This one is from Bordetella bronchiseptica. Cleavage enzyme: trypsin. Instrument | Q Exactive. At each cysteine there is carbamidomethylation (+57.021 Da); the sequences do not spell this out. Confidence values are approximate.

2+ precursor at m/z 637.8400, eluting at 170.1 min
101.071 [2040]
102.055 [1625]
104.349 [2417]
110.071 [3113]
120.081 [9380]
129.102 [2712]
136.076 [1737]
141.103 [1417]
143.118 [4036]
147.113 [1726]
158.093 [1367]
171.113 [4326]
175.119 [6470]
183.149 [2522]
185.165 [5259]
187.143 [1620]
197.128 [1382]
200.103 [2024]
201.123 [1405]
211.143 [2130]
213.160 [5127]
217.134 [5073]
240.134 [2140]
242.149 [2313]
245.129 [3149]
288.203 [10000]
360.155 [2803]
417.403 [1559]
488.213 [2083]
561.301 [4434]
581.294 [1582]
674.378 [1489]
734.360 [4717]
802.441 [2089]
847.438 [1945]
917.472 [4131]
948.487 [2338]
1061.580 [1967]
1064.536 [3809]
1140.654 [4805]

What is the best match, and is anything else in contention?
IPFDQIGTDLR
Assignment confidence: 99%

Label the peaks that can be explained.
{"288.203": "y2", "120.081": "F immonium", "175.119": "y1", "561.301": "y5", "917.472": "y8", "1064.536": "y9", "360.155": "internal-PFD", "183.149": "a2", "211.143": "b2", "802.441": "y7", "488.213": "internal-PFDQ", "101.071": "Q immonium", "581.294": "y10++", "674.378": "y6", "158.093": "y1-NH3"}

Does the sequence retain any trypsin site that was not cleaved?
There are none.